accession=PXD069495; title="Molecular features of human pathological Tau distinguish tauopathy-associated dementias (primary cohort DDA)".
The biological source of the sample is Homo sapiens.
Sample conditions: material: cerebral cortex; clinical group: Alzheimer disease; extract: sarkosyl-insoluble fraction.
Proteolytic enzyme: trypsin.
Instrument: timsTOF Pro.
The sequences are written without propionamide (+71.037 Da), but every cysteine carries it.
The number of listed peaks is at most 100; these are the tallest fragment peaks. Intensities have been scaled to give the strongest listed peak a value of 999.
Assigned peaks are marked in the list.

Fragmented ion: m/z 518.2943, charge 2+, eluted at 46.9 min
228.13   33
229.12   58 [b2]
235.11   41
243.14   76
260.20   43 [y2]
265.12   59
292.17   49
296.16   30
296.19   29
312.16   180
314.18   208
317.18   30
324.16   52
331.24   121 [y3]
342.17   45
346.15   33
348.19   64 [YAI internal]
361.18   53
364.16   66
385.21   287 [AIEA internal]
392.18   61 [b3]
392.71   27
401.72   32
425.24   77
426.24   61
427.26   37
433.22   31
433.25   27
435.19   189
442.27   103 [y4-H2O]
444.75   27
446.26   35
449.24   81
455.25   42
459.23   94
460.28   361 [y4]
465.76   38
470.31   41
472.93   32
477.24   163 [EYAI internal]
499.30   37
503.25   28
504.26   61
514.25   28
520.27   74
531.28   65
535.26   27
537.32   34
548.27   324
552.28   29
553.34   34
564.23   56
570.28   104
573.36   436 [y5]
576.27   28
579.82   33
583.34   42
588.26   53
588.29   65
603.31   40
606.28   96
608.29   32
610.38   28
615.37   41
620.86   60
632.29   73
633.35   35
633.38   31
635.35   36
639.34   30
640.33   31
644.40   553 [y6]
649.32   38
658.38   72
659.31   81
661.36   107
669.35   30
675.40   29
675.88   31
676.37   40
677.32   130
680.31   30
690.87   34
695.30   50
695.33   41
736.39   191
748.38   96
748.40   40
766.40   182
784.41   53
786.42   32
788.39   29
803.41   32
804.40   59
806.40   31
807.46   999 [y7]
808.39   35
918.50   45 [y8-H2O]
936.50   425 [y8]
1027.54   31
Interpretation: VEYAIEAIK [0.99]
Elemental formula: C48H78N10O15
Mass error: +8.9 ppm
Explained intensity: 42%
Protein match: Proteasome subunit alpha type-5 (PSMA5, P28066)
Protein's organism: Homo sapiens
Measured neutral mass: 1034.574 Da
Cleavage: one end was not made by the enzyme